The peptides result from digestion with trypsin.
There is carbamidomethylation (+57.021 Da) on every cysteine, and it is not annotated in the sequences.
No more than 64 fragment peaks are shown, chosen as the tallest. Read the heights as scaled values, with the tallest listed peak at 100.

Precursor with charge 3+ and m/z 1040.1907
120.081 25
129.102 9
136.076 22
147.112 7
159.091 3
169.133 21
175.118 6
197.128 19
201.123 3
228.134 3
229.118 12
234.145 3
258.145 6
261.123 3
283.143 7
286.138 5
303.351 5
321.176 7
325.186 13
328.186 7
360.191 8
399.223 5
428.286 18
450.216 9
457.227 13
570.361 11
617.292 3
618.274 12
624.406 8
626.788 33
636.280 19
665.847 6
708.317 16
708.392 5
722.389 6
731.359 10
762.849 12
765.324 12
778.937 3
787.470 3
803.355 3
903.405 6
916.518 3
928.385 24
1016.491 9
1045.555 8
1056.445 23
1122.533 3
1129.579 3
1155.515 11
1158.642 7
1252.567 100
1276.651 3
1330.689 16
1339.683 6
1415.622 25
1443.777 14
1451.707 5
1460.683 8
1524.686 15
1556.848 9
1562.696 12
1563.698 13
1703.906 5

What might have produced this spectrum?
KSVLPVYEELN[+0.9840]GLLFYPVQYEGEESSK (0.95)

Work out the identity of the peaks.
147.112,y1
234.145,y2
321.176,y3
450.216,y4
636.280,y6
765.324,y7
928.385,y8
1056.445,y9
1155.515,y10
1252.567,y11
626.788,y11 2+
1415.622,y12
708.317,y12 2+
1562.696,y13
428.286,b4
624.406,b6
787.470,b7
916.518,b8
1045.555,b9
1158.642,b10
1330.689,b12
665.847,b12 2+
1443.777,b13
722.389,b13 2+
1556.848,b14
778.937,b14 2+
129.102,y1-H2O
618.274,y6-H2O
169.133,PV-CO internal
197.128,PV internal
201.123,LN[+0.9840]-CO internal
228.134,VQ internal
229.118,LN[+0.9840] internal
261.123,YP internal
286.138,LN[+0.9840]G internal
325.186,PVQ internal
360.191,PVY internal
399.223,LN[+0.9840]GL internal
617.292,PVQYE internal
731.359,PVYEEL internal
120.081,imm F
136.076,imm Y
1563.698,y13 isotope

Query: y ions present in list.
y1, y2, y3, y4, y6, y7, y8, y9, y10, y11, y12 and y13.

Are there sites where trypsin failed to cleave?
Yes, 1; the enzyme did not cut after K1.